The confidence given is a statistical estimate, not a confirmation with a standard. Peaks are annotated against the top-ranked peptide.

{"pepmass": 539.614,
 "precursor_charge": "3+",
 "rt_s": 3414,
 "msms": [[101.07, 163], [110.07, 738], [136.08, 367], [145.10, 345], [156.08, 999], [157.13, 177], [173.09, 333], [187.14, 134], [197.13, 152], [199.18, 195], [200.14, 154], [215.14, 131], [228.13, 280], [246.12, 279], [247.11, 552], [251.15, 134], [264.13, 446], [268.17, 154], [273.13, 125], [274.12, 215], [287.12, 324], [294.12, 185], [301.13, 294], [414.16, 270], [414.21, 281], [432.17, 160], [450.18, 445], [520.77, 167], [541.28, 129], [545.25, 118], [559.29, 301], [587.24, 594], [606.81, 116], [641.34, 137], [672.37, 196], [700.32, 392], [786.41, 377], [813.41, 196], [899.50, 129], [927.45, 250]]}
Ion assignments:
y1 156.08
y2 287.12
y3 450.18
y4 587.24
y4^2 294.12
y5 700.32
y6 813.41
y7 927.45
y8^2 520.77
y10^2 606.81
y3-H2O 432.17
b2-H2O 274.12
b5-H2O 559.29
b6-H2O 672.37
b7-H2O 786.41
b8-H2O 899.50
a1 101.07
a2 264.13
int. TA-CO 145.10
int. TA 173.09
int. IT-CO 187.14
int. IT-H2O 197.13
int. LN-CO 200.14
int. IT 215.14
int. LN 228.13
int. IH 251.15
int. HY-CO 273.13
int. HY 301.13
int. IHY 414.21
int. IHYM 545.25
immonium H 110.07
immonium Y 136.08
Proposed sequence: QYITALNIIHYMH - confident, 99%
Explained intensity: 83%
Bond coverage: 9 of 12
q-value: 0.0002
Specificity: one end was not made by the enzyme

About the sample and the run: Protease for the digest: trypsin. Ion dissociation was performed by HCD.